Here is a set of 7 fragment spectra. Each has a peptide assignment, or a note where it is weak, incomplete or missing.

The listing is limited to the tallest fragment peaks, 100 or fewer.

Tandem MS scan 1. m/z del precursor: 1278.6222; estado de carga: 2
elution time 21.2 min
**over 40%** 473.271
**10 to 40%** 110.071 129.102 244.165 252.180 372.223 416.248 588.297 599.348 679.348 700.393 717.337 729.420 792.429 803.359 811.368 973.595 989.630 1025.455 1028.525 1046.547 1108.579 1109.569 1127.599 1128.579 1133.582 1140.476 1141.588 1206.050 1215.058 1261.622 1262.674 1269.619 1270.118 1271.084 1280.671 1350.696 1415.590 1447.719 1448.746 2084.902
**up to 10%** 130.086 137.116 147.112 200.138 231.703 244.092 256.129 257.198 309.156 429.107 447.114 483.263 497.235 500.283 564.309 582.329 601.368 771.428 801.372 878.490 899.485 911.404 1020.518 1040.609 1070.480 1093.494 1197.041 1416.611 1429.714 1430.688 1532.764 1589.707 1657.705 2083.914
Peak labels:
110.071,immonium H
129.102,y1-H2O
130.086,y1-NH3
147.112,y1
200.138,y2-H2O
256.129,internal GPT
257.198,b2
372.223,b3
416.248,y4
473.271,y5
483.263,b4-NH3
500.283,b4
582.329,b5-NH3
588.297,y6
599.348,b5
700.393,b6
717.337,y7
771.428,b7
899.485,b8
911.404,y8
1025.455,y9
1028.525,b9
1140.476,y10
1197.041,b21-NH3^2
1206.050,y21-NH3^2
1269.619,parent-H2O^2
1270.118,parent-NH3^2
1415.590,y12
1657.705,y14
2083.914,b17
2084.902,b17 isotope
Suggested sequence: KKDQVTAQEIFQDNH(+57.02)EDGPTAK (0.70)

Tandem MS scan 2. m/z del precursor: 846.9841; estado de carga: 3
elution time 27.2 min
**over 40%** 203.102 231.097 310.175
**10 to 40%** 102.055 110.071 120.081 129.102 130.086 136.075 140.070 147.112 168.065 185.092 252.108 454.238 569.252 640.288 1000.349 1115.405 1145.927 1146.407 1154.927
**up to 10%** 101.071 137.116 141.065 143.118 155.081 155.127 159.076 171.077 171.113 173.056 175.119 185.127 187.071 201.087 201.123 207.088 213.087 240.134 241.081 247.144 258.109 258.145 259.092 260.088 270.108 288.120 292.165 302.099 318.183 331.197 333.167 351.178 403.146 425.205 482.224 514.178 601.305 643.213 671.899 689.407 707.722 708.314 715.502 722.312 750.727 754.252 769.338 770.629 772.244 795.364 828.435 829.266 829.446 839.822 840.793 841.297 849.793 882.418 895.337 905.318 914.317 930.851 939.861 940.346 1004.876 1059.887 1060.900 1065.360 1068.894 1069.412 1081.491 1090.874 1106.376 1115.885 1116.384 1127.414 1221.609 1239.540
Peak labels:
101.071,immonium Q
102.055,immonium E
129.102,y1-H2O
130.086,y1-NH3
136.075,immonium Y
141.065,internal AS-H2O
147.112,y1
159.076,internal AS
173.056,internal GD
187.071,internal EG
201.087,internal EA
203.102,a2
213.087,b2-H2O
231.097,b2
241.081,internal EE-H2O
258.109,internal EQ
259.092,internal EE
260.088,internal SGD
270.108,b3-H2O
288.120,b3
292.165,y2-H2O
302.099,internal EGD
310.175,y2
403.146,b4
425.205,y3
482.224,y4
514.178,b5-H2O
569.252,y5
640.288,y6
643.213,b6-H2O
769.338,y7
839.822,y14^2
882.418,y8
895.337,y15-H2O^2
930.851,y16-H2O^2
939.861,y16^2
1059.887,y18-H2O^2
1068.894,y18^2
1145.927,y20-H2O^2
1146.407,y20-NH3^2
1154.927,y20^2
Suggested sequence: TEGDEEAEEEQEENLEASGDYK plus a calcium ion in place of two protons (+37.947 Da), site not determined (0.90)

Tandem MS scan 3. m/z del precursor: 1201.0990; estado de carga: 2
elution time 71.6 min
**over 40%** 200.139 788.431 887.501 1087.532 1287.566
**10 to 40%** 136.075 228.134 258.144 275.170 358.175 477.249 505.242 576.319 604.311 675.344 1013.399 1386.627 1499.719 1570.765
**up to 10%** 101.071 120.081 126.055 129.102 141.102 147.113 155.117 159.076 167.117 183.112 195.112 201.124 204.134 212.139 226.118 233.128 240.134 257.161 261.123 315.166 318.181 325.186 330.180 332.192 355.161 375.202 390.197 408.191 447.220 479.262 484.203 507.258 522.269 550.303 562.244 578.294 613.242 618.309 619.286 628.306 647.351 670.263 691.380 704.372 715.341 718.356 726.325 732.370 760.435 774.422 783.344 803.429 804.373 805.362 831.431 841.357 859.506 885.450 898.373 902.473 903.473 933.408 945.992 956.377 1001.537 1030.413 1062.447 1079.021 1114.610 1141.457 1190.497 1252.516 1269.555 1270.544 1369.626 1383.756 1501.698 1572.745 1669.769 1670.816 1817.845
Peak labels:
101.071,immonium Q
120.081,immonium F
129.102,y1-H2O
136.075,immonium Y
147.113,y1
167.117,internal PP-CO
195.112,internal PP
200.139,a2
226.118,internal PQ
228.134,b2
233.128,internal PY-CO
257.161,y2-H2O
258.144,y2-NH3
261.123,internal PY
275.170,y2
318.181,internal FVA
325.186,b3
355.161,internal PQE
358.175,internal PPY
390.197,y3
408.191,internal PYF
484.203,internal PQEE
505.242,internal PPYF
507.258,internal PYFV
578.294,internal PYFVA
604.311,internal PPYFV
618.309,y5
670.263,internal PQEEE(+57.02)
675.344,internal PPYFVA
691.380,internal PYFVAL
704.372,a6
715.341,b6-NH3
732.370,b6
783.344,internal PQEEE(+57.02)L
804.373,y6
831.431,b7
885.450,b8-NH3
902.473,b8
933.408,y7
1062.447,y8
1079.021,y18-NH3^2
1087.532,y18^2
1269.555,y10-H2O
1270.544,y10-NH3
1287.566,y10
1386.627,y11
1499.719,y12
1570.765,y13
Suggested sequence: NIPPYFVALVPQEEE(+57.02)LDDQK (0.25); alternatively NIPPYFVALVPQEEELD(+57.02)DQK (0.25); alternatively NIPPYFVALVPQEEELDD(+57.02)QK (0.20)
Positional isomers that this scan does not fully resolve.

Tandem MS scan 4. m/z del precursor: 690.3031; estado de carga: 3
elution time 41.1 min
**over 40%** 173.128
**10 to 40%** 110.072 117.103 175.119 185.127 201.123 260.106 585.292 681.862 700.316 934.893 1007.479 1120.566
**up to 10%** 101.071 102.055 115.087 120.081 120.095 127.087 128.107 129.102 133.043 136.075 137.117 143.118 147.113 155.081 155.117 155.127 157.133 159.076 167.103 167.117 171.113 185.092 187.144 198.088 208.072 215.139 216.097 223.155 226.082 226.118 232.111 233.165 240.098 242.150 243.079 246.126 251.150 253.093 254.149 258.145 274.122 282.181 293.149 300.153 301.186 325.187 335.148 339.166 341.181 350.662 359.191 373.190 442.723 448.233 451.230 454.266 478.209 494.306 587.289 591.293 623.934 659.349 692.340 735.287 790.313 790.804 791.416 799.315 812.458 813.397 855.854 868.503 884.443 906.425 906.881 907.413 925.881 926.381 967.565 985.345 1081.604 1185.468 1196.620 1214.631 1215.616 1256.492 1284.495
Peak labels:
101.071,immonium Q
110.072,immonium H
133.043,immonium C(cam)
143.118,internal LG-CO
157.133,internal AI-CO
159.076,internal GT
171.113,internal LG
173.128,a2
175.119,y1
185.127,internal AI
187.144,internal TI-CO
201.123,b2
215.139,internal TI
223.155,internal HL-CO
242.150,internal IQ
246.126,internal LC(+57.02)-CO
251.150,internal HL
253.093,internal DH
258.145,b3
274.122,internal LC(+57.02)
293.149,y4^2
300.153,internal AID
335.148,y2
341.181,b4-H2O
350.662,y5^2
359.191,b4
442.723,y7^2
448.233,y3
454.266,b5-H2O
585.292,y4
700.316,y5
735.287,y11^2
790.313,y12-H2O^2
790.804,y12-NH3^2
799.315,y12^2
813.397,y6
855.854,y13^2
884.443,y7
925.881,y15-H2O^2
926.381,y15-NH3^2
934.893,y15^2
1185.468,b10
1256.492,b11
Suggested sequence: SLGTIQQC(+57.02)C(+57.02)DAIDHLC(+57.02)R, carrying a sodium ion in place of a proton (+21.982 Da) at an undetermined site (0.90)

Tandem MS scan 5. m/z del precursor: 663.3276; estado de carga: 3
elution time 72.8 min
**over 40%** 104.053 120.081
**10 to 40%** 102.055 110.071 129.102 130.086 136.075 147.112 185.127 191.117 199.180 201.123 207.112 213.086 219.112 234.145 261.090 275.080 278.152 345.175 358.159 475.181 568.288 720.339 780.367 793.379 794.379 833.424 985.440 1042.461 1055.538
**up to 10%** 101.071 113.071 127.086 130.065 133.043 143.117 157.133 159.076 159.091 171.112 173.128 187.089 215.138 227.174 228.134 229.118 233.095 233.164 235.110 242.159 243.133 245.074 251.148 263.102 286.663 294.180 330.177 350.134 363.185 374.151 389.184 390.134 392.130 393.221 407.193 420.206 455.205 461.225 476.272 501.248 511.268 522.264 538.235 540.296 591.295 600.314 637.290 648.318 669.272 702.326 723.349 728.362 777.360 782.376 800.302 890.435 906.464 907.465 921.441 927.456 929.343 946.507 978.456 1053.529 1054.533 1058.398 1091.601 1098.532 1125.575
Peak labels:
102.055,immonium E
104.053,immonium M
110.071,immonium H
120.081,immonium F
129.102,y1-H2O
130.086,y1-NH3
147.112,y1
234.145,y2
345.175,y3-H2O
358.159,internal LED
363.185,y3
455.205,b3
475.181,internal PDFD
476.272,y4
522.264,y9-H2O^2
540.296,a4
568.288,b4
591.295,y5
702.326,y6-H2O
720.339,y6
780.367,b6
833.424,y7
921.441,b15^2
946.507,y8
1042.461,b8
Suggested sequence: (+57.02)-HLM(+15.99)LPDFDLLEDIESK (0.35); alternatively H(+57.02)LM(+15.99)LPDFDLLEDIESK (0.25)
Positional isomers that this scan does not fully resolve.

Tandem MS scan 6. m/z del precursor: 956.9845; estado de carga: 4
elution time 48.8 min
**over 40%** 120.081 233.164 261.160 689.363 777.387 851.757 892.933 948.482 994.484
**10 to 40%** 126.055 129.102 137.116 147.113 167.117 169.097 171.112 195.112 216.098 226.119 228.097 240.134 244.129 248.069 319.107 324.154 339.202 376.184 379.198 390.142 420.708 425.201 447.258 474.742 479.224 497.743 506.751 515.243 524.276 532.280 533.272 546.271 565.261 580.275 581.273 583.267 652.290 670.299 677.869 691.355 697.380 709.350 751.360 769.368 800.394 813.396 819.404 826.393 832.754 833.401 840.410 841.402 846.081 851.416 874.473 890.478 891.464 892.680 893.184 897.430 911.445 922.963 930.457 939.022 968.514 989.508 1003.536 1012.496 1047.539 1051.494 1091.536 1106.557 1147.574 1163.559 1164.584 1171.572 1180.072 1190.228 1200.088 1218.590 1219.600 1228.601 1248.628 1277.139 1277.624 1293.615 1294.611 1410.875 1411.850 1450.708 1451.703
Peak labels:
120.081,immonium F
129.102,y1-H2O
147.113,y1
226.119,internal AAT-H2O
233.164,a2
240.134,internal APA
244.129,internal AAT
261.160,b2
324.154,internal PPE
339.202,internal PAAV
379.198,internal PPPS
425.201,internal PPET
479.224,y4
515.243,internal PSTASA
583.267,internal PPETSA
689.363,y6
819.404,y25^3
851.757,y26^3
874.473,y7
922.963,y18^2
930.457,b9
989.508,y8
1047.539,y33^3
1147.574,y10
1171.572,y24-NH3^2
1180.072,y24^2
1219.600,y25-H2O^2
1228.601,y25^2
1277.139,y26^2
Suggested sequence: IFPPETSASVAATPPPSTASAPAAVNSSASADK(+57.02)PLSNMK (0.35); alternatively IFPPETSASVAATPPPSTASAPAAVNSSASAD(+57.02)KPLSNMK (0.05)
Positional isomers that this scan does not fully resolve.

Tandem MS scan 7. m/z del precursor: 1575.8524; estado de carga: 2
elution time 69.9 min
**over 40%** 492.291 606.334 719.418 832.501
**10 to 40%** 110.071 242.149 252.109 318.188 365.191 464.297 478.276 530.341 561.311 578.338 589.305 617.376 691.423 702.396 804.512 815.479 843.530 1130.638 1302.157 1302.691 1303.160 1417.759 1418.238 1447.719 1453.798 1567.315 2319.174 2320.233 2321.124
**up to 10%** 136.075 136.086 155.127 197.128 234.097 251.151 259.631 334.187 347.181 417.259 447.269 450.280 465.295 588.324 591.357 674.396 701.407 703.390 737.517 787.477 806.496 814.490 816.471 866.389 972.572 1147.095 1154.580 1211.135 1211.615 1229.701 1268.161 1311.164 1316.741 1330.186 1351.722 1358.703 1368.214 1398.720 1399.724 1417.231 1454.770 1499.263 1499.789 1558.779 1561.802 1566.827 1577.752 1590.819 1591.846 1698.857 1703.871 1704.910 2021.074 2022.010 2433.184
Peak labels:
110.071,immonium H
136.075,immonium Y
155.127,y1
242.149,b3
251.151,internal LH
252.109,internal HN
318.188,y2
365.191,internal LHN
417.259,y3
464.297,a5
478.276,internal LLHN
492.291,b5
530.341,y4
578.338,a6
588.324,b6-H2O
589.305,b6-NH3
606.334,b6
617.376,y5
691.423,a7
701.407,b7-H2O
702.396,b7-NH3
719.418,b7
814.490,b8-H2O
815.479,b8-NH3
832.501,b8
843.530,y7
972.572,y8
1130.638,y10
1154.580,b22^2
1211.135,b23^2
1229.701,y11
1302.157,b25-H2O^2
1302.691,b25-NH3^2
1311.164,b25^2
1316.741,y12
1330.186,y24^2
1358.703,b26-H2O^2
1398.720,y25^2
1417.231,b27^2
1447.719,b14
1453.798,y13
1566.827,parent-H2O^2
1567.315,parent-NH3^2
2021.074,b19
2319.174,y21
Suggested sequence: AGLLHNILPSQSTDLHHSVGTELLSLVYK(+8.01) (0.99)
Elemental formula: C135[13C]6H228N36[15N]2O43

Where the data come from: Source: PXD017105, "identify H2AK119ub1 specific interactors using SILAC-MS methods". The sample originates from Homo sapiens. Cleaved with trypsin. Acquisition details: instrument Q Exactive, fragmentation HCD.